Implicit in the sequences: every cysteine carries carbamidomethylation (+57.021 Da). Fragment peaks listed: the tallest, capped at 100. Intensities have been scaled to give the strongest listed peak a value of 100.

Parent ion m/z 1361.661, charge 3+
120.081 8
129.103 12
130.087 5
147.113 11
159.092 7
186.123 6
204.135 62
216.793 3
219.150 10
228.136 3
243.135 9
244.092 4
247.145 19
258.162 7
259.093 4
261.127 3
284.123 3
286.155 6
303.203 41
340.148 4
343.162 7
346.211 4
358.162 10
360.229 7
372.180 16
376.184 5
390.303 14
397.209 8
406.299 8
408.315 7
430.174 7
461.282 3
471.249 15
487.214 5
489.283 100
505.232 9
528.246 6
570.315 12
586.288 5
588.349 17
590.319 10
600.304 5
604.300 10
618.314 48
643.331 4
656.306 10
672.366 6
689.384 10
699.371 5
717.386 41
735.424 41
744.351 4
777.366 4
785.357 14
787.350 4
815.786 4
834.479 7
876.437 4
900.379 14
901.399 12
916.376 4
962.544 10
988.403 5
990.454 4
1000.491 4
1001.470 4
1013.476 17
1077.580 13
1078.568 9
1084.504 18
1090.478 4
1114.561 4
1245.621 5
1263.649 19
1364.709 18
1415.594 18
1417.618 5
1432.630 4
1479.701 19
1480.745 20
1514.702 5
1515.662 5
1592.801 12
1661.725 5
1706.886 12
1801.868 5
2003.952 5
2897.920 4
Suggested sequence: FVIEEVPGELM(ox)QEDLATDDVMLLDTWDQVFVWVGK
Match confidence: 0.55
Other possibilities: FVIEEVPGELMQEDLATDDVM(ox)LLDTWDQVFVWVGK 0.45
The fragments leave the site open.
Peak identities for the first candidate:
- y(4), 489.283
- y(2), 204.135
- b(5), 618.314
- y(3), 303.203
- b(6), 717.386
- y(6), 735.424
- y(12), 1479.701
- y(10), 1263.649
- b(2), 247.145
- y(11), 1364.709
- y(5), 588.349
- internal-IEE, 372.180
- internal-VIEE, 471.249
- y(9), 1077.580
- y(1)-H2O, 129.103
- y(13), 1592.801
- y(1), 147.113
- internal-EEV, 358.162
- a(2), 219.150
- y(8), 962.544
- a(5), 590.319
- a(6), 689.384
- internal-IE, 243.135
- immonium F, 120.081
- internal-PGEL, 397.209
- internal-VW-CO, 258.162
- internal-WDQ, 430.174
- b(3), 360.229
- internal-DQV, 343.162
- immonium W, 159.092
- y(7), 834.479
- internal-VW, 286.155
- y(2)-H2O, 186.123
- b(5)-H2O, 600.304
- b(6)-H2O, 699.371
- y(10)-H2O, 1245.621
- y(1)-NH3, 130.087
- b(9), 1000.491
- internal-VFV, 346.211
- internal-EE, 259.093
- internal-DQ, 244.092
- internal-QV, 228.136
- internal-LM(ox), 261.127
- internal-PGE, 284.123

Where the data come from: The specimen is from Homo sapiens. Digestion: trypsin.